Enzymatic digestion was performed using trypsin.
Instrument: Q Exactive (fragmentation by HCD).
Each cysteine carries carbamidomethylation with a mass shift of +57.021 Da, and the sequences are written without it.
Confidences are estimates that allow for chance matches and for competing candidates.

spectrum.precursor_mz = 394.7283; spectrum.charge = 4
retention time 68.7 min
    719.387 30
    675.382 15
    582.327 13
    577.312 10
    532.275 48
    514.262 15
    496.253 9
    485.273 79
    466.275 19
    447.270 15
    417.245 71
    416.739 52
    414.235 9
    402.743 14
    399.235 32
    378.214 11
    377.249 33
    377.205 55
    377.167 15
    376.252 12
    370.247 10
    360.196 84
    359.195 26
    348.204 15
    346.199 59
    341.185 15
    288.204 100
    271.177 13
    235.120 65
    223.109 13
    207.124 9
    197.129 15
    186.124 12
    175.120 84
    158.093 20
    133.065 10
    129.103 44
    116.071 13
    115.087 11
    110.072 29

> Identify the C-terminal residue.
R (arginine).

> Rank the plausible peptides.
AGKLDPHLVLDQ(+0.98)LR (99%)

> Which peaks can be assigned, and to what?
[(110.072, "Imm-H"), (158.093, "y1-NH3"), (175.120, "y1"), (186.124, "internal-GK"), (207.124, "internal-PH-CO"), (235.120, "internal-PH"), (271.177, "y2-NH3"), (288.204, "y2"), (348.204, "internal-PHL"), (360.196, "b7++"), (370.247, "b4"), (399.235, "y3-H2O"), (414.235, "internal-GKLD"), (416.739, "b8++"), (417.245, "y3"), (447.270, "internal-PHLV"), (466.275, "b9++"), (485.273, "b5"), (514.262, "y4-H2O"), (532.275, "y4"), (582.327, "b6"), (675.382, "internal-PHLVLD"), (719.387, "b7")]